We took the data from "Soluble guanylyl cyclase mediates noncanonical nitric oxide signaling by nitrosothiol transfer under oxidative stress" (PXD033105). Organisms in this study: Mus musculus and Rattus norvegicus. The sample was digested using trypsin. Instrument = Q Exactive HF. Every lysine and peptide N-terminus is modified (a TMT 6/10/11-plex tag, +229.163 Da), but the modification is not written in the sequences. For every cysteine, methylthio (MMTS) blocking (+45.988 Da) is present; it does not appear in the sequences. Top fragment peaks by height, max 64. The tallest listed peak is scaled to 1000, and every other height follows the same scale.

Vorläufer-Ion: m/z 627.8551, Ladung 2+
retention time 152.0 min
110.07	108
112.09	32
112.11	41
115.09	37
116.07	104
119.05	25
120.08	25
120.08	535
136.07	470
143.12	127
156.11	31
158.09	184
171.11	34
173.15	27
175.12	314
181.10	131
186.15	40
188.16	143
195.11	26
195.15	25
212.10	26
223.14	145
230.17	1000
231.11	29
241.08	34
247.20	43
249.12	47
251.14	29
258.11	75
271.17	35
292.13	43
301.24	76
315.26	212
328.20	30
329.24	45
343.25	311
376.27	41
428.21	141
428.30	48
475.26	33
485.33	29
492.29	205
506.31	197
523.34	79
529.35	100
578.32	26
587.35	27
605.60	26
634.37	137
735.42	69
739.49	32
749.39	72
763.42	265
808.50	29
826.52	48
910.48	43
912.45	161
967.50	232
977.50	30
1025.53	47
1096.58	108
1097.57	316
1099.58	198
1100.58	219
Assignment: LYQEFGIR
Confidence: near certain
Mods: only the fixed ones
Elemental formula: C56[13C]4H92N13[15N]O15
Calculated monoisotopic mass: 1253.6971 Da
Share of listed intensity explained: 63%
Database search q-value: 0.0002
Precursor neutral mass: 1253.696 Da
Annotated peaks:
- y1 +R, 175.12
- y4 +FGI, 492.29
- y6 +QE, 749.39
- y7 +Y, 912.45
- b1 +L, 343.25
- b2 +Y, 506.31
- b3 +Q, 634.37
- b4 +E, 763.42
- b5 +F, 910.48
- b6 +G, 967.50
- y1-NH3, 158.09
- y2-NH3, 271.17
- y3-NH3, 328.20
- y4-NH3, 475.26
- a1, 315.26
- a4, 735.42
- internal GI-CO, 143.12
- internal GI, 171.11
- internal QE, 258.11
- internal YQ, 292.13
- Imm-R-NH3, 112.09
- Imm-F, 120.08
- Imm-Y, 136.07
- cleaved tag, 230.17